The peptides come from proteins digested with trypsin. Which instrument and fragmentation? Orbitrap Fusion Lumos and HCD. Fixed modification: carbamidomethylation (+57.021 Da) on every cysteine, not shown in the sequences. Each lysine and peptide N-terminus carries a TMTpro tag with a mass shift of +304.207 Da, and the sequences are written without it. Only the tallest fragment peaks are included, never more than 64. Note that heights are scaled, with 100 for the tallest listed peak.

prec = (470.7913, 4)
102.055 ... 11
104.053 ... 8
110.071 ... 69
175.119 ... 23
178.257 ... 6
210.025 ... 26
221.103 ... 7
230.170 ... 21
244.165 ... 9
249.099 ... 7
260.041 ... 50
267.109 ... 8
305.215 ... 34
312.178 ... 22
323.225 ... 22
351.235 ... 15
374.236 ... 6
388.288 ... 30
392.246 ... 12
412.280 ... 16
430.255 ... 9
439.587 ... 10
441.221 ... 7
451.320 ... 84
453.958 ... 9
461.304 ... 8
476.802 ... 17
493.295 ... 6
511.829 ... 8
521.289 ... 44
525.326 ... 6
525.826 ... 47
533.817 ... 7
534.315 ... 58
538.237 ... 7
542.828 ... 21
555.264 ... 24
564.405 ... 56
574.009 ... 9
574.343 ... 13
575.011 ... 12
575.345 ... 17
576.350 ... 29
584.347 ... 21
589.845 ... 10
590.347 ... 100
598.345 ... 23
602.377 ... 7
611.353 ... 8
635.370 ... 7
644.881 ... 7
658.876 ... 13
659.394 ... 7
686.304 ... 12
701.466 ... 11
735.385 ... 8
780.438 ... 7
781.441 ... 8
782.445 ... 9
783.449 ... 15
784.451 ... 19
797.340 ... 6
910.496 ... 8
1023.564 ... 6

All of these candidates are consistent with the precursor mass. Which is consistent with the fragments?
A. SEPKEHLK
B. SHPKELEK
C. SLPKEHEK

The peptide is SEPKEHLK (A).

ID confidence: confident, 99%
Ions assigned: 102.06 = Imm-E, 110.07 = Imm-H, 305.22 = tag ion, 351.24 = y(3)^2, 392.25 = b(1), 439.59 = b(6)^3, 451.32 = y(1), 453.96 = y(6)^3, 493.30 = a(2), 521.29 = b(2), 525.83 = b(4)^2, 564.41 = y(2), 590.35 = b(5)^2, 658.88 = b(6)^2, 701.47 = y(3)